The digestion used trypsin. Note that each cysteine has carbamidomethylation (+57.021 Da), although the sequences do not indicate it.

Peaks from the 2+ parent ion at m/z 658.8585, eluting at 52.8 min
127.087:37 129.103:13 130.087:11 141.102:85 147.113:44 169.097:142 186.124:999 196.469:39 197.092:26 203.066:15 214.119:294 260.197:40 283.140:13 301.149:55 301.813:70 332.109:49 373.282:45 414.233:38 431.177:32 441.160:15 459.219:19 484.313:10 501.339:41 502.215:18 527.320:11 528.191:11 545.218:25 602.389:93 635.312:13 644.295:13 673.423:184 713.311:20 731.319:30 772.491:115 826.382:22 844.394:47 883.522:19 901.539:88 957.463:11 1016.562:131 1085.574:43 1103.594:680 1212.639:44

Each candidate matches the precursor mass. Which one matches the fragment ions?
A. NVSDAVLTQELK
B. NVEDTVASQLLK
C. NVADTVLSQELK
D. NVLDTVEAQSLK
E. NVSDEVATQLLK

E, i.e. NVSDEVATQLLK.

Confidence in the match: 99%
Ion assignments:
| m/z | ion |
|---|---|
| 129.103 | y(1)-H2O |
| 130.087 | y(1)-NH3 |
| 147.113 | y(1) |
| 186.124 | a(2) |
| 197.092 | b(2)-NH3 |
| 203.066 | internal SD |
| 214.119 | b(2) |
| 260.197 | y(2) |
| 283.140 | b(3)-H2O |
| 301.149 | b(3) |
| 332.109 | internal SDE |
| 373.282 | y(3) |
| 414.233 | internal ATQL |
| 431.177 | internal VSDE |
| 484.313 | y(4)-NH3 |
| 501.339 | y(4) |
| 528.191 | b(5)-NH3 |
| 545.218 | b(5) |
| 602.389 | y(5) |
| 644.295 | b(6) |
| 673.423 | y(6) |
| 772.491 | y(7) |
| 883.522 | y(8)-H2O |
| 901.539 | y(8) |
| 1016.562 | y(9) |
| 1085.574 | y(10)-H2O |
| 1103.594 | y(10) |